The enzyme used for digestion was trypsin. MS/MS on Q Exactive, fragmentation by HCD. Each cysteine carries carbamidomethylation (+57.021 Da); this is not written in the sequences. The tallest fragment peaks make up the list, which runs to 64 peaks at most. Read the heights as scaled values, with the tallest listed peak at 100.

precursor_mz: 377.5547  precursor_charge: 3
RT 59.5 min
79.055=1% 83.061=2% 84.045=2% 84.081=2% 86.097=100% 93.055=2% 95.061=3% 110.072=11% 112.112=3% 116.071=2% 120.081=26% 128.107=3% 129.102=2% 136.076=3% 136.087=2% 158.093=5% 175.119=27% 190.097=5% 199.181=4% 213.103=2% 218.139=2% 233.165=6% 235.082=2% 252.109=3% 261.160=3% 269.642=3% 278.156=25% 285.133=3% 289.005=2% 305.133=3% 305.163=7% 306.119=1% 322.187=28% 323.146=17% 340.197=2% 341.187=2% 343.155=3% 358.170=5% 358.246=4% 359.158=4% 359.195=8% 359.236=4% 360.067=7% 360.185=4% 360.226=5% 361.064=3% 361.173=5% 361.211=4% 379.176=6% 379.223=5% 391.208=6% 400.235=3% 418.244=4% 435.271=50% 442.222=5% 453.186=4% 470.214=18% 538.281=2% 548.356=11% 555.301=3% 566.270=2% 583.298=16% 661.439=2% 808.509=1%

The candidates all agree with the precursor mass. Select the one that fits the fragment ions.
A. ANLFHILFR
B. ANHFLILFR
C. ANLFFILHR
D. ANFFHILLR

Chosen: B (ANHFLILFR). Matched b and y ions per candidate: 6 for A, 10 for B, 1 for C and 1 for D.

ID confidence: very strong
Peak identities: 86.097 immonium L/I, 110.072 immonium H, 120.081 immonium F, 158.093 a2, 175.119 y1, 218.139 y3++, 233.165 int. FL-CO, 252.109 int. NH, 261.160 int. FL, 285.133 int. HF, 305.133 b3-H2O, 305.163 y2-NH3, 306.119 b3-NH3, 322.187 y2, 323.146 b3, 418.244 y3-NH3, 435.271 y3, 442.222 a4, 453.186 b4-NH3, 470.214 b4, 548.356 y4, 555.301 a5, 566.270 b5-NH3, 583.298 b5, 661.439 y5, 808.509 y6